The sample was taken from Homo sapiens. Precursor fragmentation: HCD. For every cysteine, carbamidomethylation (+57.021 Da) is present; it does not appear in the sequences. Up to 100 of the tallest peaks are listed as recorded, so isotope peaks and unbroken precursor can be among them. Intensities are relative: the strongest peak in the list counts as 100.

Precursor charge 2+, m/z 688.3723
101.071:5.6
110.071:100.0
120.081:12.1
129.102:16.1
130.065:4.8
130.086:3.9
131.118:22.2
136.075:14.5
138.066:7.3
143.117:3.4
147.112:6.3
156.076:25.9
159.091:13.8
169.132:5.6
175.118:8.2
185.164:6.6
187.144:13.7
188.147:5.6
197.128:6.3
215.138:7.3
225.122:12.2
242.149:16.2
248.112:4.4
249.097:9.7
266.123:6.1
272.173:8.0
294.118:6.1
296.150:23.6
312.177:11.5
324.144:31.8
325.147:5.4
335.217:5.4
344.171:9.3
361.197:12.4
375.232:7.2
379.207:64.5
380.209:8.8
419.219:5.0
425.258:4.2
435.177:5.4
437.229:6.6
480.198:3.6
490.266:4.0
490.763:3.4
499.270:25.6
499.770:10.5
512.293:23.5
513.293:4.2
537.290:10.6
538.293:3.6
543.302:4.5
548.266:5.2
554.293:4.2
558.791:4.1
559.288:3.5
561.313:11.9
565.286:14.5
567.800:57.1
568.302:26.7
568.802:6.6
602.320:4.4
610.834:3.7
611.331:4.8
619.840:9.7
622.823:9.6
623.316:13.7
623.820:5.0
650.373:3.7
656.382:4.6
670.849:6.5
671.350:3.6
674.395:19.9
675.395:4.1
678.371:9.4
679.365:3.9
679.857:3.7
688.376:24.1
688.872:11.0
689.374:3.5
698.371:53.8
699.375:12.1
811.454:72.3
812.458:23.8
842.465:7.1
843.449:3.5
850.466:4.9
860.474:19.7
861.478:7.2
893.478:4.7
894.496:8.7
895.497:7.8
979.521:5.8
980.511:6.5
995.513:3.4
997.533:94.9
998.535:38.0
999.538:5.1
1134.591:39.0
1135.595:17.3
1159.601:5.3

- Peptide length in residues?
  The peptide is 10 residues long.

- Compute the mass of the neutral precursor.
  In daltons, 1374.730, from (m/z − 1.00728) × 2.

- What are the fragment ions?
  156.08: y1 +H
312.18: y2 +R
425.26: y3 +I
512.29: y4 +S
698.37: y5 +W
811.45: y6 +L
997.53: y7 +W
499.27: y7(2+)
1134.59: y8 +H
567.80: y8(2+)
242.15: b2 +LQ
379.21: b3 +H
565.29: b4 +W
678.37: b5 +L
610.83: b9(2+)
138.07: y1-18
979.52: y7-18
980.51: y7-17
490.27: y7-18(2+)
558.79: y8-18(2+)
622.82: y9-18(2+)
623.32: y9-17(2+)
225.12: b2-17
361.20: b3-18
602.32: b9-17(2+)
537.29: a4
650.37: a5
679.37: precursor-18(2+)
679.86: precursor-17(2+)
266.12: internal QH
296.15: internal HW-28
324.14: internal HW
437.23: internal HWL
543.30: internal WSIR
101.07: immonium Q
110.07: immonium H
159.09: immonium W
325.15: internal HW M+1
380.21: b3 M+1
490.76: y7-18(2+) M+1
499.77: y7(2+) M+1
513.29: y4 M+1
538.29: a4 M+1
559.29: y8-18(2+) M+1
568.30: y8(2+) M+1
568.80: y8(2+) M+2
611.33: b9(2+) M+1
623.82: y9-17(2+) M+1
699.38: y5 M+1
812.46: y6 M+1
998.54: y7 M+1
999.54: y7 M+2
1135.60: y8 M+1

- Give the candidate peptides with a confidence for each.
  #1 LQHWLWSIRH | 0.99

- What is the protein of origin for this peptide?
  Nuclear pore membrane glycoprotein 210-like (NUP210L, Q5VU65), residues 1879 to 1888.